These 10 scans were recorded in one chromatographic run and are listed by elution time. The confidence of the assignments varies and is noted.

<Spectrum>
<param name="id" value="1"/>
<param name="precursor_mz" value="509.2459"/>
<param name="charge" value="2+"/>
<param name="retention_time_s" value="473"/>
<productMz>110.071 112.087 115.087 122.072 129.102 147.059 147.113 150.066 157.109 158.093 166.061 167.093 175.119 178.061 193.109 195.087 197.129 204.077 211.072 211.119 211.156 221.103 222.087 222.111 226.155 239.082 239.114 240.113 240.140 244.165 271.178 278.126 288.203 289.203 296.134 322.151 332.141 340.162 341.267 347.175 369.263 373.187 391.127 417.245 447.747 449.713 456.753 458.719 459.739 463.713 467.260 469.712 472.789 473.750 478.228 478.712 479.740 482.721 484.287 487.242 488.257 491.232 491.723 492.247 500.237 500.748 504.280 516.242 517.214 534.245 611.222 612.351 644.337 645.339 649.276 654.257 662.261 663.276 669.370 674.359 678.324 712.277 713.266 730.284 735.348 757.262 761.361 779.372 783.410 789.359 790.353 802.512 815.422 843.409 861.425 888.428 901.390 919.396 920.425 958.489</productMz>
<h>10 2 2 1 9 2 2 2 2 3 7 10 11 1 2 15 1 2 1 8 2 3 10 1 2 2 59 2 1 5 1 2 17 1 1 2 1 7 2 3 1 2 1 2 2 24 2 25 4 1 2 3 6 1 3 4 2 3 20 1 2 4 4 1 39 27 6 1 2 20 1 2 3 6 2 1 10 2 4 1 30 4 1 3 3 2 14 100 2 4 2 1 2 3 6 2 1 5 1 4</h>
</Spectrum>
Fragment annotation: Imm-H = 110.071, Imm-R-NH3 = 112.087, y1-H2O = 157.109, y1-NH3 = 158.093, y1 = 175.119, a2 = 211.119, b2-H2O = 221.103, b2 = 239.114, y2-NH3 = 271.178, y2 = 288.203, b3-H2O = 322.151, b3 = 340.162, int C(+71.04)SE = 391.127, y3 = 417.245, y7-H2O²⁺ = 449.713, y7²⁺ = 458.719, p-H2O²⁺ = 500.237, y4 = 504.280, y5 = 678.324, b6-H2O = 712.277, b6 = 730.284, y6-H2O = 761.361, y6 = 779.372
Matches: {"THTC(+71.04)SELR": "75%", "none of these": "25%"}

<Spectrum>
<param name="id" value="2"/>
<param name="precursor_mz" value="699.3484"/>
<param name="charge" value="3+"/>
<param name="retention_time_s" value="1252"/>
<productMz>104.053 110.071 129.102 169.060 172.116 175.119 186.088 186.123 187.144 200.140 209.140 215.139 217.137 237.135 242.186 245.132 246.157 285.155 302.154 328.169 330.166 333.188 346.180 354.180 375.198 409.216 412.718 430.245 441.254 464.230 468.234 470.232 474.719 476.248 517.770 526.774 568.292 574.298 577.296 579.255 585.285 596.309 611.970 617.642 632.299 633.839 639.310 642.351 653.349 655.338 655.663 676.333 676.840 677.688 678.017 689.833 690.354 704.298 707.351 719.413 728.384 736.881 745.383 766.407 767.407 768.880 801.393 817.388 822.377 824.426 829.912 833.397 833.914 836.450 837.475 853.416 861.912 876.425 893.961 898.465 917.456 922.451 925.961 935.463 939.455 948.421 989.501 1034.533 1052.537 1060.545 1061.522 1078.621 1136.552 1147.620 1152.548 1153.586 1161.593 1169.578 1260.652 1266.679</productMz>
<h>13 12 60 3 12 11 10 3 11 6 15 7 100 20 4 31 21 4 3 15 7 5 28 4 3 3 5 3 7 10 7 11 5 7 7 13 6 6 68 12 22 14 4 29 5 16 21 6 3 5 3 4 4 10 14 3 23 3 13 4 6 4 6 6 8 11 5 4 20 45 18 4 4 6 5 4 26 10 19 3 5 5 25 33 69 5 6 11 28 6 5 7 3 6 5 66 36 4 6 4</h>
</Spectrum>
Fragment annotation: Imm-M = 104.053, y1 = 175.119, a2 = 217.137, b2 = 245.132, y2 = 246.157, y3 = 333.188, y6²⁺ = 354.180, b4 = 430.245, y4 = 464.230, y8²⁺ = 468.234, b9²⁺ = 474.719, y9²⁺ = 517.770, y5 = 579.255, y17³⁺ = 617.642, y11-NH3²⁺ = 639.310, y18³⁺ = 655.338, p-CH4SO³⁺ = 677.688, p-CH4SO³⁺ isotope = 678.017, y6 = 707.351, y14-CH4SO²⁺ = 736.881, y14²⁺ = 768.880, b8 = 801.393, y7 = 822.377, y16-CH4SO²⁺ = 829.912, y15²⁺ = 833.397, y16²⁺ = 861.912, y17-CH4SO²⁺ = 893.961, y8-H2O = 917.456, y17²⁺ = 925.961, y8 = 935.463, b9 = 948.421, y9 = 1034.533, b10 = 1061.522, y10 = 1147.620
Matches: {"MIKGEGQGM(+15.99)LVLDKDMSAR at M+1": "99%"}
Cleavages seen: 16 of 18
Stretches of unproven order: G6-G8

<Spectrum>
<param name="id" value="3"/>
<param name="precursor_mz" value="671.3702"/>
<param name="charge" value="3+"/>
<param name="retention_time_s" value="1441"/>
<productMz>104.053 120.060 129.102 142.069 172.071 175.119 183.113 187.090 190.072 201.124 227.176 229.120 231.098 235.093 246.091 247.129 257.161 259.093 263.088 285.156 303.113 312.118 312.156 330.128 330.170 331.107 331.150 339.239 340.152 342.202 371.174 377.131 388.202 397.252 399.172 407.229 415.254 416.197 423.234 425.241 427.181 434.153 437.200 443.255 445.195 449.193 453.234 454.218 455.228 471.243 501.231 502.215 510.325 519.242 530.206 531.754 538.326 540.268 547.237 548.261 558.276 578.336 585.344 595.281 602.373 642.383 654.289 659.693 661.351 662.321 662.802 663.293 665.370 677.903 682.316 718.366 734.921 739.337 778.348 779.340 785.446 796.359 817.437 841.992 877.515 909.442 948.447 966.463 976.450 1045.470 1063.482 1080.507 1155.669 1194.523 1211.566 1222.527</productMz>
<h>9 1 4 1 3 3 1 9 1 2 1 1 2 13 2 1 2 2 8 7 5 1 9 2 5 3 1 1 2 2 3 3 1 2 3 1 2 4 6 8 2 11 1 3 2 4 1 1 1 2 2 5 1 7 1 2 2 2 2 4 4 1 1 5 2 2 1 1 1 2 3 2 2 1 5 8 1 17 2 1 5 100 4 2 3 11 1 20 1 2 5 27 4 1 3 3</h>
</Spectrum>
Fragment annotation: y1 = 175.119, a2 = 231.098, b2 = 259.093, b3-H2O = 312.118, b3 = 330.128, y5 = 449.193, y6 = 548.261, y12²⁺ = 578.336, y18³⁺ = 585.344, y13²⁺ = 642.383, y7 = 661.351, p-H2O³⁺ = 665.370, y14²⁺ = 677.903, y8 = 718.366, y15²⁺ = 734.921, y16²⁺ = 785.446, y9 = 817.437, y17²⁺ = 841.992, y18²⁺ = 877.515, y12 = 1155.669
Matches: {"EEALTNAKPLKVGLVGCGGR": "90%"}
Error: +0.2 ppm
Cleavages seen: 13 of 19
Termini: one end was not made by the enzyme
Stretches of unproven order: P9-K11, G16-G19

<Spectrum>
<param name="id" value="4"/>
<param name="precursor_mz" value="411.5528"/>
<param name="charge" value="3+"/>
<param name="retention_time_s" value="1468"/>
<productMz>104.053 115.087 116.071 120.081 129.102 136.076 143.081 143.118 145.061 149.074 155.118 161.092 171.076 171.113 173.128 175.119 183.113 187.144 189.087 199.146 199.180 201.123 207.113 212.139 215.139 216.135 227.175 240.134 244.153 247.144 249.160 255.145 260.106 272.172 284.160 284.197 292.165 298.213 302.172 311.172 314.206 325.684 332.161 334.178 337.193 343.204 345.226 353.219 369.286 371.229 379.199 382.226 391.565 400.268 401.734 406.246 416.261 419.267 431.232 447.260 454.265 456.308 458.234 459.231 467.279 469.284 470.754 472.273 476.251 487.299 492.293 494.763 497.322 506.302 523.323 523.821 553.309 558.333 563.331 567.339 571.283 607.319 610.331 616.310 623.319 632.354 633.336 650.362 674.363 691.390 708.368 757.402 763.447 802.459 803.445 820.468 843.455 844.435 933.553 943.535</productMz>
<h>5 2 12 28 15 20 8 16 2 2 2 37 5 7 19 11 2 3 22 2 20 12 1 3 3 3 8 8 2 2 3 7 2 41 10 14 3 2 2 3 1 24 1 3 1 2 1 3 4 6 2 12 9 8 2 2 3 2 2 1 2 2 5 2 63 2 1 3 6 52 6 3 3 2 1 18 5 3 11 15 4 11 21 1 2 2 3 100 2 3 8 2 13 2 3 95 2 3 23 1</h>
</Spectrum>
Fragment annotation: Imm-F = 120.081, Imm-Y = 136.076, y1 = 175.119, y2-NH3 = 255.145, y2 = 272.172, b2 = 292.165, b6-NH3²⁺ = 332.161, b4 = 476.251, y5 = 553.309, y6 = 610.331, b5 = 623.319, y7 = 757.402, y8 = 844.435
Matches: {"KYPSFGN(-17.03)LAPR": "70%", "none of these": "30%"}

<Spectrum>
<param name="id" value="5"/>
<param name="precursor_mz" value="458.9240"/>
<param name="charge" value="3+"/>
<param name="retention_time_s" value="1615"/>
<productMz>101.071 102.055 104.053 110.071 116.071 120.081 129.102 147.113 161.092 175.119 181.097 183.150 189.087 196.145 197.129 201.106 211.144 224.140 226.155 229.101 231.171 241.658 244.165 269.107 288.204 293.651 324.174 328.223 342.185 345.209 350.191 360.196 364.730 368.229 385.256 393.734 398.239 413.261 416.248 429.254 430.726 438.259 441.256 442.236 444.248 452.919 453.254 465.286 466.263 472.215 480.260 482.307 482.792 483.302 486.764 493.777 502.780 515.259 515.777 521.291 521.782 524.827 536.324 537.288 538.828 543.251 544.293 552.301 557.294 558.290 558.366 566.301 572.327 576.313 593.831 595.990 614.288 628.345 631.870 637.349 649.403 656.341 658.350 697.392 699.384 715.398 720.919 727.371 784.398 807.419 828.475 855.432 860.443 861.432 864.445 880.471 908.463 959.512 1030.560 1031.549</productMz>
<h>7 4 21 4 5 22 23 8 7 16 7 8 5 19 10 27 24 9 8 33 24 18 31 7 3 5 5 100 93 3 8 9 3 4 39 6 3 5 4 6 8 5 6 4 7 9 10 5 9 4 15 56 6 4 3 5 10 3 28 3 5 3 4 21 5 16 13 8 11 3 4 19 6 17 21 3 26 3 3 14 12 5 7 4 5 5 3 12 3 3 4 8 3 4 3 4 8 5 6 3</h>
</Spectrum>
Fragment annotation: none
Matches: no reliable match

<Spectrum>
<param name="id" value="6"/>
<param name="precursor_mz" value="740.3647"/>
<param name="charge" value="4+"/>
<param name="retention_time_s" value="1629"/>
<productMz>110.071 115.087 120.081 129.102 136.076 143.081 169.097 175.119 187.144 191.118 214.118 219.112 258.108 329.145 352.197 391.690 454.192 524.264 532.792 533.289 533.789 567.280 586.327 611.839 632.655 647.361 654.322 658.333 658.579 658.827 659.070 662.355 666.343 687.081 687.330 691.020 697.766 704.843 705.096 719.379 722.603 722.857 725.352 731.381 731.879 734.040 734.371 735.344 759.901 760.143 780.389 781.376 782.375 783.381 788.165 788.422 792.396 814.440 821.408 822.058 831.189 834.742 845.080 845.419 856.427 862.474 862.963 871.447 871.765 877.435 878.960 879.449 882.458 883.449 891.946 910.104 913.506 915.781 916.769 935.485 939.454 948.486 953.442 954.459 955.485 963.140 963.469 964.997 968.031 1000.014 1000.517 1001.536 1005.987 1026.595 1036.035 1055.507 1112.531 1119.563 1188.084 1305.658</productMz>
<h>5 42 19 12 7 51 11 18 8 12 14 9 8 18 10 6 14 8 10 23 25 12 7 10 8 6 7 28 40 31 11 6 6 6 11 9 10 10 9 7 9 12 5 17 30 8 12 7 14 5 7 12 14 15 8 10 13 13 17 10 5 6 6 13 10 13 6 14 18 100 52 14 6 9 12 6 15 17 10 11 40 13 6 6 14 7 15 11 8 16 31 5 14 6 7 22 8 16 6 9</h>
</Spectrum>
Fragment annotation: Imm-H = 110.071, a2 = 115.087, Imm-F = 120.081, y1-H2O = 129.102, b2 = 143.081, b3 = 214.118, int AAD = 258.108, b4 = 329.145, y16³⁺ = 632.655, y24⁴⁺ = 687.081, y24⁴⁺ isotope = 687.330, y25⁴⁺ = 704.843, y25⁴⁺ isotope = 705.096, y26⁴⁺ = 722.603, b15-NH3²⁺ = 722.857, b15²⁺ = 731.381, b15²⁺ isotope = 731.879, y20³⁺ = 792.396, y21³⁺ = 821.408, y22³⁺ = 845.080, y22³⁺ isotope = 845.419, y14²⁺ = 856.427, y23³⁺ = 877.435, y15²⁺ = 891.946, y24³⁺ = 915.781, y25³⁺ = 939.454, y16²⁺ = 948.486, y7 = 954.459, y26³⁺ = 963.140, y26³⁺ isotope = 963.469, y17²⁺ = 1005.987, y8 = 1055.507, y9 = 1112.531, y19²⁺ = 1119.563, y20²⁺ = 1188.084
Matches: {"AAADPASHQVDIALTRNDGTC(+71.04)FRWSGK": "65%", "none of these": "35%"}

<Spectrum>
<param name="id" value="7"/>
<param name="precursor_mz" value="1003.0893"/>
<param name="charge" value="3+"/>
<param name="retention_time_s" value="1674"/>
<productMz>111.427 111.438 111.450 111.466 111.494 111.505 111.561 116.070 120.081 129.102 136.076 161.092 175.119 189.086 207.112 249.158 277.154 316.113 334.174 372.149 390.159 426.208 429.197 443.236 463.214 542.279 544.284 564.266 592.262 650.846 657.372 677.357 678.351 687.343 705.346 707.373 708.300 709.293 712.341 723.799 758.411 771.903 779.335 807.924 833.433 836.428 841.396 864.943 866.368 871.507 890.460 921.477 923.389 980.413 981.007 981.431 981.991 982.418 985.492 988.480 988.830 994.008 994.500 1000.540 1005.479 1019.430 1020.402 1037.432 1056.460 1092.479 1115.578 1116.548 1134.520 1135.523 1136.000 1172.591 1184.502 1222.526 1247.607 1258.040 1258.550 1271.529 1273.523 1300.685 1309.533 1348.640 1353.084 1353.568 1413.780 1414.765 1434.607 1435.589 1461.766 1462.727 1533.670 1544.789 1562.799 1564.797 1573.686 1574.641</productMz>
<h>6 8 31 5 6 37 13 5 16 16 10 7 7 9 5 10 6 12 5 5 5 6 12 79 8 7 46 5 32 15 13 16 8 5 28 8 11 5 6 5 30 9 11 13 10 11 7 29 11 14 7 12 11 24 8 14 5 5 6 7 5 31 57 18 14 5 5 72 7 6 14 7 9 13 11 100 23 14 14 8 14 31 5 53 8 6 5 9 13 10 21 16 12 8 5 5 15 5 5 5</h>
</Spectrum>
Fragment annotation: Imm-F = 120.081, y1-H2O = 129.102, Imm-Y = 136.076, a2 = 161.092, b2 = 189.086, b4-H2O = 372.149, b4 = 390.159, y7 = 708.300, y15-NH3²⁺ = 709.293, y8 = 779.335, y9 = 866.368, y10 = 923.389, y11 = 980.413, y12-H2O = 1019.430, y12-NH3 = 1020.402, y12 = 1037.432, y21²⁺ = 1056.460, y23²⁺ = 1135.523, y13 = 1184.502, y24²⁺ = 1222.526, y25²⁺ = 1258.040, y25²⁺ isotope = 1258.550, y14 = 1271.529, y26²⁺ = 1309.533, y27²⁺ = 1353.084, y15 = 1434.607, y16 = 1533.670, b15 = 1573.686
Matches: {"STNSCAC(+71.04)SASTDKFVYSFGGGSADGNGSMK": "85%", "none of these": "15%"}
Error: +1.0 ppm
Cleavages seen: 17 of 29
Stretches of unproven order: S1-T2, S8-A9, S10-F14, D24-K30

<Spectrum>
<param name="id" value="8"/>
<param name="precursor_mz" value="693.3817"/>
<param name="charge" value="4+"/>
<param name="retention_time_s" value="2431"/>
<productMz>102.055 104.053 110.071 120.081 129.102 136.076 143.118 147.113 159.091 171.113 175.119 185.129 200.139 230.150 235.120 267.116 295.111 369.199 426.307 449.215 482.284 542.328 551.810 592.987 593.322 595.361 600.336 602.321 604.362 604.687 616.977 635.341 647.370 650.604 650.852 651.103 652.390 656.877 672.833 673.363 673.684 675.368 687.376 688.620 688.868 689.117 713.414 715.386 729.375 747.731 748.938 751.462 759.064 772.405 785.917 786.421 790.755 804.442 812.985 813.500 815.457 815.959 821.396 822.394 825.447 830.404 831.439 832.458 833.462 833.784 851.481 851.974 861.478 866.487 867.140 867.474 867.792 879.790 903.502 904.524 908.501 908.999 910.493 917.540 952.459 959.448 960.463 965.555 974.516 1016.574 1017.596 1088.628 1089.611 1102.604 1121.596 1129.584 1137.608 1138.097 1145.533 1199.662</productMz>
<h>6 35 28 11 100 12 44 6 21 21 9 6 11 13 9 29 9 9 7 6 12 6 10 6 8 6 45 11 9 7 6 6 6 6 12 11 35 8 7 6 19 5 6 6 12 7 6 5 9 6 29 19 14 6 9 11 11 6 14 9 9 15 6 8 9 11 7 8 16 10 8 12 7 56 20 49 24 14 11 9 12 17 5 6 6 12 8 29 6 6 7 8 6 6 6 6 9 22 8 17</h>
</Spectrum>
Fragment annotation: Imm-E = 102.055, Imm-H = 110.071, a2 = 143.118, Imm-W = 159.091, b2 = 171.113, y1 = 175.119, int AL = 185.129, int KA = 200.139, int TK = 230.150, int PH = 235.120, y3 = 369.199, int KALL = 426.307, int PHVD = 449.215, y4 = 482.284, y15³⁺ = 542.328, y10²⁺ = 551.810, y5 = 595.361, y11²⁺ = 600.336, b15³⁺ = 602.321, y16³⁺ = 604.362, b16³⁺ = 635.341, y17³⁺ = 647.370, y22⁴⁺ = 650.604, y22⁴⁺ isotope = 650.852, y22⁴⁺ 2nd isotope = 651.103, y6 = 652.390, y12²⁺ = 656.877, b11²⁺ = 672.833, b17³⁺ = 673.684, y23⁴⁺ = 675.368, p-H2O⁴⁺ = 688.620, p-NH3⁴⁺ = 688.868, p-NH3⁴⁺ isotope = 689.117, y13²⁺ = 713.414, b6 = 715.386, b12²⁺ = 729.375, y19³⁺ = 747.731, y14²⁺ = 748.938, y7 = 751.462, b13²⁺ = 785.917, b13²⁺ isotope = 786.421, y20³⁺ = 790.755, y15²⁺ = 812.985, b14-H2O²⁺ = 825.447, b7 = 830.404, y8 = 866.487, y22³⁺ = 867.140, y22³⁺ isotope = 867.474, b8 = 959.448, y9 = 965.555, y10 = 1102.604, b9 = 1145.533, y11 = 1199.662
Matches: {"AVTKEWDEWKALLPHVDVGLLHGR at M+1": "99%"}
Cleavages seen: 21 of 23
Stretches of unproven order: T3-K4, H22-G23

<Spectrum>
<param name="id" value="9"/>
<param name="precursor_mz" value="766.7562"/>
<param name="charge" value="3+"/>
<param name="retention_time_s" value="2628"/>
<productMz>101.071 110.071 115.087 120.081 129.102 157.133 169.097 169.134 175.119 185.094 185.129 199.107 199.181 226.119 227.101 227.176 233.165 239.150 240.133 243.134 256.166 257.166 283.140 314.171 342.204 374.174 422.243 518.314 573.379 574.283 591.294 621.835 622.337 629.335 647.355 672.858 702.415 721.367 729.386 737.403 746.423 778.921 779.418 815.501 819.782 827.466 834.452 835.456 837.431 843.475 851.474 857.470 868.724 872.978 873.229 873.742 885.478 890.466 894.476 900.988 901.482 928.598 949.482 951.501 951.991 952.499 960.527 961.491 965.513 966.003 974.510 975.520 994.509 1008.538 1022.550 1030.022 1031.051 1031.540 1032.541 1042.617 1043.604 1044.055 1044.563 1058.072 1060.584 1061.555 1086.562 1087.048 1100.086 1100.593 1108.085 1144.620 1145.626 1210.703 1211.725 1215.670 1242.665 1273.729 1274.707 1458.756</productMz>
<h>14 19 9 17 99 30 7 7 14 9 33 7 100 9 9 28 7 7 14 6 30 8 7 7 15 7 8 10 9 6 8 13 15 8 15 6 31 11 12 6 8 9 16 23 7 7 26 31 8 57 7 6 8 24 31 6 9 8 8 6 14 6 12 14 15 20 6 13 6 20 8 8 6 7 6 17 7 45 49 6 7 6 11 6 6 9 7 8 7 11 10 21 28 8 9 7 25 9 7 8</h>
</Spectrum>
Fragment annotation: y1-H2O = 129.102, a2 = 157.133, b2 = 185.129, b3 = 256.166, y11²⁺ = 621.835, y11²⁺ isotope = 622.337, b6 = 629.335, y13²⁺ = 729.386, y14²⁺ = 778.921, y14²⁺ isotope = 779.418, y15²⁺ = 835.456, y7 = 890.466, y16²⁺ = 900.988, y8 = 961.491, y17²⁺ = 965.513, y10 = 1145.626, y11 = 1242.665
Matches: {"ALAIEMLVNTPAIANC(+71.04)IREGK": "35%", "none of these": "65%"}

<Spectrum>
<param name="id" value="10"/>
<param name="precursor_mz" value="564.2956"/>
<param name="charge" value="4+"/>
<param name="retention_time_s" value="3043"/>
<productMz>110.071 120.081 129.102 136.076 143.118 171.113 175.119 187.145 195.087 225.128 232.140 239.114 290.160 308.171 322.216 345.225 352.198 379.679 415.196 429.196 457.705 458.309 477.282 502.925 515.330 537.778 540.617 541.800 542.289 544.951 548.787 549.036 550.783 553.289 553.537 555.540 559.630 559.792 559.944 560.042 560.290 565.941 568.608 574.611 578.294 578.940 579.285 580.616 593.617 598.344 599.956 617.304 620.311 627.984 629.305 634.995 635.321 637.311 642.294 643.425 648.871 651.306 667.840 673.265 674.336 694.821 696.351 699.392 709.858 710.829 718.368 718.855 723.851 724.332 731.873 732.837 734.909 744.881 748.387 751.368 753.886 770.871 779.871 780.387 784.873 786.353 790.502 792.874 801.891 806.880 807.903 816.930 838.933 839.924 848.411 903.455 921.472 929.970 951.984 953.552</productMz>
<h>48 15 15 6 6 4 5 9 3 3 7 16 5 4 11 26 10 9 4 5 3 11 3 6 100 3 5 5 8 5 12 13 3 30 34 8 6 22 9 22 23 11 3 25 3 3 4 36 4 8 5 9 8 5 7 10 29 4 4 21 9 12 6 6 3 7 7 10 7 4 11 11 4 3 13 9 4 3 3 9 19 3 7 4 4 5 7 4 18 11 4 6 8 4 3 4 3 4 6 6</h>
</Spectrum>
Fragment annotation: none
Matches: no reliable match

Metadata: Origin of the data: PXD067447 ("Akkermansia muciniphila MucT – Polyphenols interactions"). Species of origin: Akkermansia muciniphila ATCC BAA-835. Sample conditions: strain: MucT (ATCC BAA-835); material: cells; medium: basal medium; treatment: vehicle control; time: 21 h. Cleavage enzyme: trypsin. The mass spectrometer used was Orbitrap Exploris 480, with HCD as the fragmentation method.